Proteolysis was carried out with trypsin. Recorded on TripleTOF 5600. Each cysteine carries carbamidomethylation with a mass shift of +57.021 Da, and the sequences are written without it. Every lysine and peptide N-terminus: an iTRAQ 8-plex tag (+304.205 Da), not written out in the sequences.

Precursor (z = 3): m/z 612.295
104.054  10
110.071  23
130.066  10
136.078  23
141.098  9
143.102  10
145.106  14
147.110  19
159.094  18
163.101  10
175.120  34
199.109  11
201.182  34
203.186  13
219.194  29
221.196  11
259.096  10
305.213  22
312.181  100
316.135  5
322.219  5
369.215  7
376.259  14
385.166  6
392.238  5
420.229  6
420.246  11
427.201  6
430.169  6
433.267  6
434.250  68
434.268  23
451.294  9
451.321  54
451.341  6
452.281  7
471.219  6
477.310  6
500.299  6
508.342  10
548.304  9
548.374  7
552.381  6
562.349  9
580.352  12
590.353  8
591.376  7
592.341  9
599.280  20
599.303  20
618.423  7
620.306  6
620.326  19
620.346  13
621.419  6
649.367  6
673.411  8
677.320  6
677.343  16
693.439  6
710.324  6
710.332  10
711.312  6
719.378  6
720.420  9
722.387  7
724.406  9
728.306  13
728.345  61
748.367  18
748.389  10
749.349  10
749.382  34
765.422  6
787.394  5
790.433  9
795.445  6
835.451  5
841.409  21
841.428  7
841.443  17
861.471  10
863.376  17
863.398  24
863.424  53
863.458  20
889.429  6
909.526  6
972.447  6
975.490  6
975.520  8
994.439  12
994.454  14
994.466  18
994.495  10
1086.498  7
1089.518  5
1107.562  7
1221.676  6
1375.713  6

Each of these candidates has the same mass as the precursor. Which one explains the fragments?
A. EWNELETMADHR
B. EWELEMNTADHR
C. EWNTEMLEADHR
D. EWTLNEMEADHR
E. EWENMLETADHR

EWENMLETADHR (E). Matched ions (b and y): 7 for A, 8 for B, 5 for C, 5 for D and 14 for E.

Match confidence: confident
Assigned peaks: {"312.181": "y2", "434.250": "b1", "728.345": "y6", "863.424": "b4", "749.382": "b3", "175.120": "y1", "110.071": "immonium H", "305.213": "tag ion", "841.409": "y7", "599.280": "y5", "620.326": "b2", "994.466": "b5", "159.094": "immonium W", "104.054": "immonium M", "592.341": "a2", "1086.498": "y9", "1107.562": "b6", "972.447": "y8", "427.201": "y3", "710.324": "y6-H2O", "430.169": "int WEN", "711.312": "y6-NH3", "1089.518": "b6-H2O"}